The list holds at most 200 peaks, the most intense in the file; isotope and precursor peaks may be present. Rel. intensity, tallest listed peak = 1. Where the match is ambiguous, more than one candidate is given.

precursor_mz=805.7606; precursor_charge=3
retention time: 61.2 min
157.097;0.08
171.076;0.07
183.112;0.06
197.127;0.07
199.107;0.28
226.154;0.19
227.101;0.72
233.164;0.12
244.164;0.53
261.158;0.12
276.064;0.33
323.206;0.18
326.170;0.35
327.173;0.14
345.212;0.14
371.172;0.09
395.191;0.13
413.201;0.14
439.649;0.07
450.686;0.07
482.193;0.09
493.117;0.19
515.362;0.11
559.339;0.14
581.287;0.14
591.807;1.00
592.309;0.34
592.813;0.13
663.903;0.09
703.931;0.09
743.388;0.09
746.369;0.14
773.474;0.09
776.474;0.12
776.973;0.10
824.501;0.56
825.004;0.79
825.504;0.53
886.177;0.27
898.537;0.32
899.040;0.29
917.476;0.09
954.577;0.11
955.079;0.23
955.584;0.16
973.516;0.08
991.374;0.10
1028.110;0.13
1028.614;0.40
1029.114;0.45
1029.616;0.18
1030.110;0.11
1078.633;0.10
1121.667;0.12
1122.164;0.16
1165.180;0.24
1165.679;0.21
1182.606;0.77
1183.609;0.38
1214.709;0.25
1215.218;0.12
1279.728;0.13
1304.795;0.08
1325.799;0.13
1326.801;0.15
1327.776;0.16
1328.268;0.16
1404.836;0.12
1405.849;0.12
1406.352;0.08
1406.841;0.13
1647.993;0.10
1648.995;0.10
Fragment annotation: 515.362: y4; 1182.606: y10; 591.807: y10^2+; 743.388: y13^2+; 973.516: y17^2+; 157.097: b2; 592.309: y10^2+ iso1; 592.813: y10^2+ iso2; 1183.609: y10 iso1
Assignment: GVQNALSFIGFVPPDENDLVKR
Conf.: possible
Competing matches: none

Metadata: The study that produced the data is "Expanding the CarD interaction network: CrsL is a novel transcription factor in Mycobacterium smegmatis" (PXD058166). The sample material stems from Mycolicibacterium smegmatis. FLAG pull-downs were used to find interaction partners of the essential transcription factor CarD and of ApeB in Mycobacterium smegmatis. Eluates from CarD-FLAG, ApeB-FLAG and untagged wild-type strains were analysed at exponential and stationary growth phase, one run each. The sample: material: cells; genotype: ApeB-FLAG; treatment: anhydrotetracycline induction; dose: 10 ng/mL anhydrotetracycline; time: stationary phase (24 h); medium: Middlebrook 7H9 with 0.2% glycerol and 0.05% Tween 80; extract: anti-FLAG immunoprecipitation eluate. Digested with trypsin. Note that the data were acquired on Orbitrap Fusion Lumos with HCD fragmentation.